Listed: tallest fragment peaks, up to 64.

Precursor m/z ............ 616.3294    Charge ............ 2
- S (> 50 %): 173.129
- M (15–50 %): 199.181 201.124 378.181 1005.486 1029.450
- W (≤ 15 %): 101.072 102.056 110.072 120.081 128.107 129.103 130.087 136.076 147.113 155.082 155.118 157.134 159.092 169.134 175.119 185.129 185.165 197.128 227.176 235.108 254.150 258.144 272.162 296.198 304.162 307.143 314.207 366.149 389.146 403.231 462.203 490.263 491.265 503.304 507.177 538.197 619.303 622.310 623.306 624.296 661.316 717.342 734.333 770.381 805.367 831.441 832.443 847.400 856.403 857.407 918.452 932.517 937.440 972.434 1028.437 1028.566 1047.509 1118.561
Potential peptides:
#1 ILSLADETVDR (0.99)
Calculated mass: 1230.6456 Da; Error: -1.1 ppm; Intensity explained: 24%; Bond coverage: 8 of 10; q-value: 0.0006; Precursor neutral mass: 1230.644 Da
Fragment assignments: 102.056 Imm-E; 175.119 y1; 199.181 a2; 227.176 b2; 254.150 int(SLA-H2O); 272.162 int(SLA); 296.198 b3-H2O; 314.207 b3; 490.263 y4; 619.303 y5; 734.333 y6; 805.367 y7; 918.452 y8; 1005.486 y9; 1118.561 y10

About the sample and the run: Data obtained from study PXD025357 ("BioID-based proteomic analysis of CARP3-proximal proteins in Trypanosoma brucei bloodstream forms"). Species: Trypanosoma brucei. Sample details: material: cells; time: bloodstream form. Protein cleavage by trypsin. Instrument: Q Exactive. Note that fragments of known charge are reported as if singly charged.